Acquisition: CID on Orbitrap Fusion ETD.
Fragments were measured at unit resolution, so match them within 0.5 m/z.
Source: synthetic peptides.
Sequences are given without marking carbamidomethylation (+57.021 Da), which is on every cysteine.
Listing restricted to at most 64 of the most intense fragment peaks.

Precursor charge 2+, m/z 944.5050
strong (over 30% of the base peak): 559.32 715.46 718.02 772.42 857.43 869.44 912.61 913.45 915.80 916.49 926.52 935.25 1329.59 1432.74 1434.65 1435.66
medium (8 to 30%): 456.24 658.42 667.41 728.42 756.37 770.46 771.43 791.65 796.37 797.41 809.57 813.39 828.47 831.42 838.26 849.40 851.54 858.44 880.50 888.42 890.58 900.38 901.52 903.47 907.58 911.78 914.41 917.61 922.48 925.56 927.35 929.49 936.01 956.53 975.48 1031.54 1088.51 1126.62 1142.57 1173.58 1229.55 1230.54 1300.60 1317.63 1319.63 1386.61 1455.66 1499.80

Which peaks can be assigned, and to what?
559.32 = y5, 658.42 = y6 +V, 715.46 = y7 +G, 828.47 = y8 +L, 975.48 = y9 +M(+15.99), 1088.51 = y10 +L, 1317.63 = y12 +TQ, 1432.74 = y13 +D, 456.24 = b5, 1173.58 = b11, 1329.59 = b13 +GV, 1386.61 = b14 +G, 1499.80 = b15 +L, 935.25 = precursor-H2O^2

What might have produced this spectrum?
1) AAELADTQLM(+15.99)LGVGLIEK | 99%

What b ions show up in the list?
b5, b11, b13, b14 and b15.

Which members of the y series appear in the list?
y5, y6, y7, y8, y9, y10, y12 and y13.

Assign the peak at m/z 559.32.
The ion y5 accounts for m/z 559.32: the last 5 residues (GLIEK), charge 1+.